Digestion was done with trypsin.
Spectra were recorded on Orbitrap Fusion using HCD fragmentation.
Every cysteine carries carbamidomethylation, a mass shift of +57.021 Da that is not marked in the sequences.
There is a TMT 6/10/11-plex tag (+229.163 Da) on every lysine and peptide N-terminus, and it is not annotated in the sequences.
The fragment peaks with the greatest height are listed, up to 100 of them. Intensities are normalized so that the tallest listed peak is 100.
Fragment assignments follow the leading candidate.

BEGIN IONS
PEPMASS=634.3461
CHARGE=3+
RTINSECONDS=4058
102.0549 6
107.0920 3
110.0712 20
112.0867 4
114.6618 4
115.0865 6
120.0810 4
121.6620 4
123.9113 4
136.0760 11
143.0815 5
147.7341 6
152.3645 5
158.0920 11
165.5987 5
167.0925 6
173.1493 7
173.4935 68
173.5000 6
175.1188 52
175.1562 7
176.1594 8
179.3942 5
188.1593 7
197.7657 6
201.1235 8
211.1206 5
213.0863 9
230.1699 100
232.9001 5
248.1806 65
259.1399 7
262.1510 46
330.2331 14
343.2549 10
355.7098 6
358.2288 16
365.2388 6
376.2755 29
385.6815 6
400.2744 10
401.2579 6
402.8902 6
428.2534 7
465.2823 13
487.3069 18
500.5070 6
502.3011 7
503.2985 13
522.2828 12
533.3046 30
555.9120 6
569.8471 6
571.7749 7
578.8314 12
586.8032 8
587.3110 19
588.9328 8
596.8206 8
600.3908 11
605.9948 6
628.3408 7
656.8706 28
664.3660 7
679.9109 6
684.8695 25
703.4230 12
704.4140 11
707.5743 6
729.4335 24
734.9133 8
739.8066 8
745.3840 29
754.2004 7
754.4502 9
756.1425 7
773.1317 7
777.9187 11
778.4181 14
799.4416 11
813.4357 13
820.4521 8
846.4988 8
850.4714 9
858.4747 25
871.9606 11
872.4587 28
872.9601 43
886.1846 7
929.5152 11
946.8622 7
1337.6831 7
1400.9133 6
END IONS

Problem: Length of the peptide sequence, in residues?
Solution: Number of residues: 16.

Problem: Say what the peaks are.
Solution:
y1	175.12
y5	533.30
y7	745.38
y10++	522.28
y11++	586.80
b2	400.27
b3	487.31
b4	600.39
b5	729.43
b6	858.47
b7	929.52
b9++	578.83
b11++	684.87
b13++	777.92
b14++	813.44
y1-NH3	158.09
y2-NH3	259.14
parent-H2O+++	628.34
E immonium	102.05
R-NH3 immonium	112.09
tag ion	230.17
b13++ iso1	778.42

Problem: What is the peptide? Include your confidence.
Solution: GISLEEAARPDVSATR
Confidence: secure, 99%

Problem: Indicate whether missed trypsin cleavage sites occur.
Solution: Missed cleavages: none.

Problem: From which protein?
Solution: Xin actin binding repeat containing 1 (XIRP1, A0A8D1GT57), residues 315 to 330; number of other genes with the same peptide: 1.